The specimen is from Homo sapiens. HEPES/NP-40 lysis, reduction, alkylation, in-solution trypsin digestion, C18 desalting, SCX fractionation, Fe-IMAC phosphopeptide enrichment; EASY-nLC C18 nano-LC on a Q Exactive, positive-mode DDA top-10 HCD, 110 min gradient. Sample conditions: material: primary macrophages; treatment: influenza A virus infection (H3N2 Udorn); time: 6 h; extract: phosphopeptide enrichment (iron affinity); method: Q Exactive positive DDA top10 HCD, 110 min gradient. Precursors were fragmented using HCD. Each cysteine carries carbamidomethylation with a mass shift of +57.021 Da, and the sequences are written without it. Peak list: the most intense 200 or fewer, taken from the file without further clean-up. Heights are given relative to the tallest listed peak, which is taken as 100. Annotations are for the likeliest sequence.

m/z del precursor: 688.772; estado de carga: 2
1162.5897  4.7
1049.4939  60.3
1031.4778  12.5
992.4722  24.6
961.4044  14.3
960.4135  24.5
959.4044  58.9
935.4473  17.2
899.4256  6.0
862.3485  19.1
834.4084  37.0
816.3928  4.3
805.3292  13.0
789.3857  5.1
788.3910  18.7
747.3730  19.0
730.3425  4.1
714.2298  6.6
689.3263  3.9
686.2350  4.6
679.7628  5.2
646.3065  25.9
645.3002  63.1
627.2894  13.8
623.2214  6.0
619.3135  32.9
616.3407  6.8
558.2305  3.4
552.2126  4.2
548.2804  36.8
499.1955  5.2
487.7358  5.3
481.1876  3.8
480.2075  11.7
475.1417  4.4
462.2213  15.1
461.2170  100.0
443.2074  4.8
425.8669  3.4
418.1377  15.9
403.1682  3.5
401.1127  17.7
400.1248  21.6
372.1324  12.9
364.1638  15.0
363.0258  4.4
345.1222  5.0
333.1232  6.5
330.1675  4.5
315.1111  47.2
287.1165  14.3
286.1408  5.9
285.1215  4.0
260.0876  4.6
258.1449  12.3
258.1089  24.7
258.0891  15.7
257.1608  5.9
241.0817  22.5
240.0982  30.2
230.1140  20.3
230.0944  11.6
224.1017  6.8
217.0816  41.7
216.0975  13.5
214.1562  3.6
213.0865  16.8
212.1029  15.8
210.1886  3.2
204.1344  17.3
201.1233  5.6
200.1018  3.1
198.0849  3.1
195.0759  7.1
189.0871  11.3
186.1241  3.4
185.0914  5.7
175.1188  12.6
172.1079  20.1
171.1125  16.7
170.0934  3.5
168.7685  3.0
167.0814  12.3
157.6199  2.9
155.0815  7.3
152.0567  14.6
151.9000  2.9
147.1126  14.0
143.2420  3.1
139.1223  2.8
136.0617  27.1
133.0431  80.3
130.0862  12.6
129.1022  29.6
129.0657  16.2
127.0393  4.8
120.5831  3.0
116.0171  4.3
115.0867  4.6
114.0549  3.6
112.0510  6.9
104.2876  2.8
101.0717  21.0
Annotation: a1 = 101.0717, y1-H2O = 129.1022, y1-NH3 = 130.0862, imm. C(cam) = 133.0431, y1 = 147.1126, y2-H2O = 186.1241, y2 = 204.1344, a2 = 230.1140, b2-H2O = 240.0982, b2-NH3 = 241.0817, b2 = 258.1089, int CPG = 315.1111, int CPS = 345.1222, y3 = 364.1638, b3-H2O = 400.1248, b3-NH3 = 401.1127, y7^2+ = 403.1682, b3 = 418.1377, y4-H2O = 443.2074, y4 = 461.2170, y4 iso1 = 462.2213, int CPGC = 475.1417, y9^2+ = 480.2075, int PGCPS = 499.1955, y6-H2O = 627.2894, y6 = 645.3002, y6 iso1 = 646.3065, precursor-H2O^2+ = 679.7628, b6-H2O = 714.2298, y7 = 805.3292, y8 = 862.3485, y9 = 959.4044, y9 iso1 = 960.4135
Interpretation: QECPGCPSPCGK (prob. 99%)
PTMs: only the fixed ones | Molecular formula: C53H85N17O20S3 | Monoisotopic mass: 1375.5319 Da | Intensity explained: 51% | Taxon: Homo sapiens | Precursor neutral mass: 1375.529 Da